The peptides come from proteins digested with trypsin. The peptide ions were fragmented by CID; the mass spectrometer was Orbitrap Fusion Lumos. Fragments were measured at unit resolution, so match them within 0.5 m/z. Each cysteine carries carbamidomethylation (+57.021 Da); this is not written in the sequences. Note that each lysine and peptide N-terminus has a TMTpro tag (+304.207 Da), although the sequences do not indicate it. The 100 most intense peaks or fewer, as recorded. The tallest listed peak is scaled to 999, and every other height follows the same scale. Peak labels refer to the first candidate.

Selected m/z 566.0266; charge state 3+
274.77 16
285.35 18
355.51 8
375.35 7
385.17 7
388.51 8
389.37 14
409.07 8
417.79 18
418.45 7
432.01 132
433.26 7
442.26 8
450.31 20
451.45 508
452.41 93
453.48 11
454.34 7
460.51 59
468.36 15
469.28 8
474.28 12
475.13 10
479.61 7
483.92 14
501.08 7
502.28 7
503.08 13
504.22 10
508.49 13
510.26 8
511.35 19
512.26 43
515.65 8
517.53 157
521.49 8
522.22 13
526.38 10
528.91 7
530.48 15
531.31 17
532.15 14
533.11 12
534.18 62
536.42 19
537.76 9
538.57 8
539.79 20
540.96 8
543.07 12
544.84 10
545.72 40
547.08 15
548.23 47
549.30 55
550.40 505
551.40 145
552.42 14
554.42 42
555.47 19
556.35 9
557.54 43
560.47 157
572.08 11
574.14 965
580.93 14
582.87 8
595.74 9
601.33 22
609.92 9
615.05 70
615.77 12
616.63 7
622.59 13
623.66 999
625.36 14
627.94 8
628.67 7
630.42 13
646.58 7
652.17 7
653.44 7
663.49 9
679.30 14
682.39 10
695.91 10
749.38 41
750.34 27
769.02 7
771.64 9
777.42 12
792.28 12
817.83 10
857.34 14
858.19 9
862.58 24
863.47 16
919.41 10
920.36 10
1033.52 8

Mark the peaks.
451.45 (y1) | 550.40 (y2) | 749.38 (b4) | 862.58 (b5) | 432.01 (b5^2) | 460.51 (b6^2) | 517.53 (b7^2) | 574.14 (b8^2) | 623.66 (b9^2) | 557.54 (y8-H2O^2) | 560.47 (precursor-H2O^3) | 452.41 (y1+i) | 551.40 (y2+i) | 863.47 (b5+i)

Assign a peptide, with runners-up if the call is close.
1. YPALIGNLVK (99%)

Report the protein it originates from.
Large ribosomal subunit protein bL20m (MRPL20, Q9BYC9), residues 83 to 92.

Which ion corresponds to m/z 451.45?
m/z 451.45 corresponds to y1, i.e. the last residue (K), charge 1+.

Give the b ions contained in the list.
b4, b5, b6, b7, b8 and b9.

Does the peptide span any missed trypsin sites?
Zero missed sites.